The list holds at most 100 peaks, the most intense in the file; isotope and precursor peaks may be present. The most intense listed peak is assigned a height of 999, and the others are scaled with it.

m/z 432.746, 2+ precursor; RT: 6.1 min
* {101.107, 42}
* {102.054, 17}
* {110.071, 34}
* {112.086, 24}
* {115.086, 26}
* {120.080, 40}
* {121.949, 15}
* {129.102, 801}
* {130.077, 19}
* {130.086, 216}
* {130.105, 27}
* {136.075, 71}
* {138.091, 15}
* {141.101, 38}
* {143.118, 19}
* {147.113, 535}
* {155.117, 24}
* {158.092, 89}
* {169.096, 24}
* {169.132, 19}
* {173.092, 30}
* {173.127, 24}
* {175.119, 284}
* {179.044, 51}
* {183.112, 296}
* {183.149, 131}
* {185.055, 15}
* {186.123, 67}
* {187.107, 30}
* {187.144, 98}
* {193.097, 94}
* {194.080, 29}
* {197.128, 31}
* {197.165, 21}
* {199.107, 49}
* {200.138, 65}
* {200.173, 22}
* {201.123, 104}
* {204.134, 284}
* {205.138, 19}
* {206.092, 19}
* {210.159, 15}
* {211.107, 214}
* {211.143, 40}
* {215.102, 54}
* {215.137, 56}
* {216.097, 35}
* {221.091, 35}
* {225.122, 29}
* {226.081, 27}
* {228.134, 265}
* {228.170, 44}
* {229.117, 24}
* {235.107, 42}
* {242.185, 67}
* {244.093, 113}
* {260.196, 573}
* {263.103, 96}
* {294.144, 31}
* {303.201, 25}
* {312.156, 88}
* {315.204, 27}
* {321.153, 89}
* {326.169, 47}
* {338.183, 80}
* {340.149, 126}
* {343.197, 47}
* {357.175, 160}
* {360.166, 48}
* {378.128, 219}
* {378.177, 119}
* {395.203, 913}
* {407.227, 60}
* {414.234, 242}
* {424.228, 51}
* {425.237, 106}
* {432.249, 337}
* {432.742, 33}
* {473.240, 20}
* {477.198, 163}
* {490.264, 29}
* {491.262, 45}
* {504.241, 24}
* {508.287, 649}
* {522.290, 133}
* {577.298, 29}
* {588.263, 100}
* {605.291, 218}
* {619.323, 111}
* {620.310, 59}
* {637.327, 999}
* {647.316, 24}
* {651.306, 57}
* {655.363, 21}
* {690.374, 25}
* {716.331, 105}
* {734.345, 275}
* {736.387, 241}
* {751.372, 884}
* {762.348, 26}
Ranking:
#1 KVDFDIK | 0.99
PTMs: none
Chemical formula: C40H65N9O12
Monoisotopic mass: 863.4753 Da
Explained intensity: 30%
Precursor neutral mass: 863.477 Da
Residues whose order the peaks leave open: none
What each peak is: 147.11 = y1+, 260.20 = y2+, 522.29 = y4+, 736.39 = y6+, 228.17 = b2+, 343.20 = b3+, 490.26 = b4+, 605.29 = b5+, 129.10 = y1-H2O+, 130.09 = y1-NH3+, 242.19 = y2-H2O+, 210.16 = b2-H2O+, 211.14 = b2-NH3+, 326.17 = b3-NH3+, 473.24 = b4-NH3+, 588.26 = b5-NH3+, 294.14 = b5-H2O++, 101.11 = a1+, 200.17 = a2+, 315.20 = a3+, 577.30 = a5+, 424.23 = precursor-NH3++, 432.74 = precursor++, 378.13 = int DFD, 477.20 = int VDFD, 120.08 = immonium F, 130.11 = y1-H2O+ isotope

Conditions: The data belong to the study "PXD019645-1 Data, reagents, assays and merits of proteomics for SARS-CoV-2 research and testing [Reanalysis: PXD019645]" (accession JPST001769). The protease used was trypsin. MS used: Orbitrap Fusion Lumos.